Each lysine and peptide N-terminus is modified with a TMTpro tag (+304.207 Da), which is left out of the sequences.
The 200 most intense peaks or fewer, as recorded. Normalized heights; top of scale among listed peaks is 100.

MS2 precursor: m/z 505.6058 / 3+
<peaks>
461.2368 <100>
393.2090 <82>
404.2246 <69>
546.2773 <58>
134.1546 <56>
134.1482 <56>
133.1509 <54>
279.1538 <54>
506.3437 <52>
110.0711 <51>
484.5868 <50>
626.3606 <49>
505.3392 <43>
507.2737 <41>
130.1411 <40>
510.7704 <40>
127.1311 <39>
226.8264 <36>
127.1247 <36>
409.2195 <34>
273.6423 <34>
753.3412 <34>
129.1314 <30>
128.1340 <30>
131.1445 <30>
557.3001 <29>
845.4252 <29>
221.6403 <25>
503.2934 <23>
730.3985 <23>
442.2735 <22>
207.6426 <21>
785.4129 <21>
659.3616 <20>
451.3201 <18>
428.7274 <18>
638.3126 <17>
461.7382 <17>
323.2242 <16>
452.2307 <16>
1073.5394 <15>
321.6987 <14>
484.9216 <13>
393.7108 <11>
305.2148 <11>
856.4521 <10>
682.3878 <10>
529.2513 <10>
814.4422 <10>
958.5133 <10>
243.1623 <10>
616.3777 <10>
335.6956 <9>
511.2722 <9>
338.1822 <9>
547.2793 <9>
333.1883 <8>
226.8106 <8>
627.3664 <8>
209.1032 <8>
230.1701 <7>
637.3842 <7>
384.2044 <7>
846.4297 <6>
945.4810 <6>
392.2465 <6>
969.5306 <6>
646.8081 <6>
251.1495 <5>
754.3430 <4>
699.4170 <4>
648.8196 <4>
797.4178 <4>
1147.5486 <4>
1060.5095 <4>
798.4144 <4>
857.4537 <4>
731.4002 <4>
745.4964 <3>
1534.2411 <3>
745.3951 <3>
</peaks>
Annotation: 338.1822 = y2 +YR | 409.2195 = y3 +A | 546.2773 = y4 +H | 273.6423 = y4++ | 659.3616 = y5 +L | 730.3985 = y6 +A | 845.4252 = y7 +D | 958.5133 = y8 +L | 1073.5394 = y9 +D | 442.2735 = b1 +H | 221.6403 = b1++ | 557.3001 = b2 +D | 279.1538 = b2++ | 335.6956 = b3++ +L | 785.4129 = b4 +D | 393.2090 = b4++ | 856.4521 = b5 +A | 428.7274 = b5++ | 969.5306 = b6 +L | 529.2513 = y4-NH3 | 384.2044 = b4-H2O++ | 209.1032 = int HA | 251.1495 = int LH | 110.0711 = H immonium | 305.2148 = cleaved tag | 127.1247 = reporter | 127.1311 = reporter | 128.1340 = reporter | 129.1314 = reporter | 130.1411 = reporter | 131.1445 = reporter | 133.1509 = reporter | 134.1482 = reporter | 134.1546 = reporter | 393.7108 = b4++ iso1 | 547.2793 = y4 iso1 | 731.4002 = y6 iso1 | 846.4297 = y7 iso1 | 857.4537 = b5 iso1
Possible peptides: {"HDLDALHAYR": "high"}
PTMs: only the fixed ones | Formula: C61[13C]7H104N18[15N]2O19 | Theoretical neutral mass: 1513.7962 Da | Intensity explained: 55% | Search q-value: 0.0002

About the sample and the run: The proteins underwent trypsin digestion. Analysis was carried out on Orbitrap Fusion Lumos.